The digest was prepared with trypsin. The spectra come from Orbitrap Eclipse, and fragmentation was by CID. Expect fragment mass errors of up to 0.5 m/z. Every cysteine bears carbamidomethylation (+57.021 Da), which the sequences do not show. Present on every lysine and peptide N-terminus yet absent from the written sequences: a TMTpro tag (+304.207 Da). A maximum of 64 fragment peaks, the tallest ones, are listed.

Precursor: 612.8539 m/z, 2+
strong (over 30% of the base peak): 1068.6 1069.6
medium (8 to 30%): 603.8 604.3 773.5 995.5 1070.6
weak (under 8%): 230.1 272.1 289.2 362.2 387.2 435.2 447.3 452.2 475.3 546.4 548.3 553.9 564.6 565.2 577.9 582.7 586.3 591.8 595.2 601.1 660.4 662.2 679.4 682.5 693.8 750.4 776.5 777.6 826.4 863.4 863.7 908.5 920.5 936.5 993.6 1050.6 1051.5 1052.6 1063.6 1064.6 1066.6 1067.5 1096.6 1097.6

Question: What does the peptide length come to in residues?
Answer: A total of 9 residues.

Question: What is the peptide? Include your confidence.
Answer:
- GLANLYGGR | 99%

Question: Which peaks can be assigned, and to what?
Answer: 289.2 y3 | 362.2 b1 | 452.2 y4 | 475.3 b2 | 546.4 b3 | 603.8 parent-H2O(2+) | 660.4 b4 | 679.4 y6 | 750.4 y7 | 773.5 b5 | 936.5 b6 | 993.6 b7 | 1050.6 b8 | 1051.5 b8 iso1

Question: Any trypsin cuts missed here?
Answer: Missed sites: 0.